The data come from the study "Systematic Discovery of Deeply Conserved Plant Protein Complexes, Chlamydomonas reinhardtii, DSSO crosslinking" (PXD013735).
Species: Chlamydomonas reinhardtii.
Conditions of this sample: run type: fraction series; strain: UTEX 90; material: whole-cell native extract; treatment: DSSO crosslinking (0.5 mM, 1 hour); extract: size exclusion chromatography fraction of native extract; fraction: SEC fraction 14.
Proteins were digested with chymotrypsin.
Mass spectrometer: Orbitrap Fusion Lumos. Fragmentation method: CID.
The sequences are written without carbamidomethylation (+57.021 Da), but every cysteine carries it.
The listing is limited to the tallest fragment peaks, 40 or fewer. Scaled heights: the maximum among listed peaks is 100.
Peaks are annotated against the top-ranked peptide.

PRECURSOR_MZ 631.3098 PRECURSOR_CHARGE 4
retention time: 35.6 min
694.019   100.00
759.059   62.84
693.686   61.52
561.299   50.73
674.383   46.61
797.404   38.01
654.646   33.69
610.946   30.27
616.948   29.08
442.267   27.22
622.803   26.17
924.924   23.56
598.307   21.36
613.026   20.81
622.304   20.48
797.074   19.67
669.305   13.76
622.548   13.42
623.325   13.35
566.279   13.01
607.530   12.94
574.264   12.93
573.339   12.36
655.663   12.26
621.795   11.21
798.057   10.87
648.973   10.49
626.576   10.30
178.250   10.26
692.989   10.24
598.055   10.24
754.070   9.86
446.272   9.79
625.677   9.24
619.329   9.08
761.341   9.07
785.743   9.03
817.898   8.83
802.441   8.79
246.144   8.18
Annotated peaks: 446.272 = y4, 561.299 = y5 +D, 674.383 = y6 +I, 802.441 = y7 +Q, 574.264 = b16^3+, 924.924 = b17^2+ +Q, 616.948 = b17^3+, 654.646 = b18^3+ +I, 692.989 = b19^3+ +D
Top hit: TTKEDAATACDKLNNSQIDGRTI
Confidence: 0.60
Neutral mass: 2521.210 Da